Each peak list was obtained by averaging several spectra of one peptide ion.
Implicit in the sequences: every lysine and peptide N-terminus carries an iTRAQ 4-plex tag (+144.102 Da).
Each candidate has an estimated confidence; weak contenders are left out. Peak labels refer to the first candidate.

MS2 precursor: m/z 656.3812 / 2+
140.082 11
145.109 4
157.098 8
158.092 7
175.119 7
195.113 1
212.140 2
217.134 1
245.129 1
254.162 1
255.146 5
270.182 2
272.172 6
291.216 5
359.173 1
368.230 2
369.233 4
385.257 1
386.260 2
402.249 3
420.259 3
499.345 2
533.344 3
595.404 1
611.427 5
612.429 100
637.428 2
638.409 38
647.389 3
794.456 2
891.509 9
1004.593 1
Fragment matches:
  291.22 y1
  420.26 y2
  533.34 y3
  647.39 y4
  794.46 y5
  891.51 y6
  1004.59 y7
  402.25 y2-H2O
  145.11 tag ion
Putative peptide: YLPFNLEK
Est. probability: 90%
Matched intensity: 13%
Backbone bonds with an ion: 7 of 7

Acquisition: Sample from Plasmodium falciparum. Fragmentation used: HCD.